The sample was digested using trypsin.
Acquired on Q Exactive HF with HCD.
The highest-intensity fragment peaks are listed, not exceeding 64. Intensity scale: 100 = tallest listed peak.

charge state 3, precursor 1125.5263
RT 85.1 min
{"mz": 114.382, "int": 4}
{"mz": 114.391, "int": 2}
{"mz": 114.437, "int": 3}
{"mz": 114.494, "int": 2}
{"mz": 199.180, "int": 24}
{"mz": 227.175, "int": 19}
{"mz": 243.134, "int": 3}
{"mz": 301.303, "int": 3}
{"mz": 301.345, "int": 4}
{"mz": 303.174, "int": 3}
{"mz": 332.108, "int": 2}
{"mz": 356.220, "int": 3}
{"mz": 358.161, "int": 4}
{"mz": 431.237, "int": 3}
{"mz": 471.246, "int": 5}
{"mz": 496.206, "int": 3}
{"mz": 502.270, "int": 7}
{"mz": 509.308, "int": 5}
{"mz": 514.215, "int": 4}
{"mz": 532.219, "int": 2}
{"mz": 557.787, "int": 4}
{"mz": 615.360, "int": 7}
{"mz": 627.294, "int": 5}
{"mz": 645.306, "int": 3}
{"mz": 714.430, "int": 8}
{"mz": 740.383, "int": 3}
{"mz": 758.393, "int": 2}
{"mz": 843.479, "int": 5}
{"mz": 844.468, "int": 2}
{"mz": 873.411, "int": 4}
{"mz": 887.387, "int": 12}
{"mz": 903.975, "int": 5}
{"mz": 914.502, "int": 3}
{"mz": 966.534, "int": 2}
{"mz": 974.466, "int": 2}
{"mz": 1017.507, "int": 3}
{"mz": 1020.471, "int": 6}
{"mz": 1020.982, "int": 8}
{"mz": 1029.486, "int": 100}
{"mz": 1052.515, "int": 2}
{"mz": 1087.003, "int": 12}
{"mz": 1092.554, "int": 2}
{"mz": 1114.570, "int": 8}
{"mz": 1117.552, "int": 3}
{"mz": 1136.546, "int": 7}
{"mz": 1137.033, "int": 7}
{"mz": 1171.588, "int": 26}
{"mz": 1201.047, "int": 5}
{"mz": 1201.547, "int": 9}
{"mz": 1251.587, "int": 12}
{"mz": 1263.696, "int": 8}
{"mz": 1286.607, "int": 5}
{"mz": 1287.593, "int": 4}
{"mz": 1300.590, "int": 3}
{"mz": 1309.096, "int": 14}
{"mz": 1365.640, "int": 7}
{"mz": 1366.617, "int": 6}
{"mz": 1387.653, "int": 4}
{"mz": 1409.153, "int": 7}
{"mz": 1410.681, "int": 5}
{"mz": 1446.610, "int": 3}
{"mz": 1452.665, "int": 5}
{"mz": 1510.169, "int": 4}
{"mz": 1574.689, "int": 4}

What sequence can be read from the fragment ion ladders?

With a charge of 3+, the precursor at m/z 1125.5263 amounts to 3373.557 Da as a neutral molecule.

y ions in order from the C-terminus, measured from water plus a proton (19.018):
y2 303.174: +284.156 = a mass that would fit Q + R
y3 431.237: +128.063 = Q
y4 502.270: +71.033 = A
y5 615.360: +113.090 = L/I
y6 714.430: +99.070 = V
y7 843.479: +129.049 = E
y8 914.502: +71.023 = A
y9 1017.507: +103.005 = C
y10 1114.570: +97.063 = P
y11 1171.588: +57.018 = G
y12 1286.607: +115.019 = D
y13 1387.653: +101.046 = T
From: last y ion; to: whole peptide (MH+); difference: 1986.91 = a gap, not read here

b series (read from the N-terminus; start 1.007, a proton):
b2 227.175: +226.168 = tentatively L/I + L/I
b3 356.220: +129.045 = E
b4 471.246: +115.026 = D
b6 645.306: +174.060 = a mass that would fit A + C, or S + S
b7 758.393: +113.087 = L/I
b8 873.411: +115.018 = D
b9 974.466: +101.055 = T

From b 974.466, y 1387.653 and the neutral mass: 1013.45 = a gap, not read here

The steps fix (226.168 Da)ED(174.060 Da)LDT(1013.45 Da)TDGPCAEVLAQ(284.156 Da), where a mass stands for residues that they leave open. Mass does not tell L from I, so L stands for either.

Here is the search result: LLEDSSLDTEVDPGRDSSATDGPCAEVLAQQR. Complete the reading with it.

226.168 = LL (calculated 226.168)
174.060 = SS (calculated 174.064)
1013.45 = EVDPGRDSSA (calculated 1013.441)
284.156 = QR (calculated 284.160)
Calculated mass 3373.558 Da; observed 3373.557 Da.

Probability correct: 0.99
Fragment ions: 1029.486 (y20^2), 1171.588 (y11), 199.180 (a2), 227.175 (b2), 1309.096 (y25^2), 1251.587 (y24^2), 1087.003 (y21^2), 1201.547 (y23^2+i), 1114.570 (y10), 1020.982 (y20-NH3^2), 714.430 (y6), 502.270 (y4), 1409.153 (y27^2), 1365.640 (y26^2), 615.360 (y5), 1136.546 (y22^2), 1020.471 (y20-H2O^2), 843.479 (y7), 471.246 (b4), 627.294 (b6-H2O), 1452.665 (y28^2), 1201.047 (y23^2), 1286.607 (y12), 873.411 (b8), 1574.689 (y30^2), 1510.169 (y29^2), 358.161 (internal LED), 1387.653 (y13), 557.787 (y10^2), 356.220 (b3), 243.134 (internal LE), 645.306 (b6), 431.237 (y3), 914.502 (y8), 1300.590 (y25-NH3^2), 303.174 (y2), 740.383 (b7-H2O), 1017.507 (y9), 974.466 (b9), 758.393 (b7), 332.108 (internal EDS)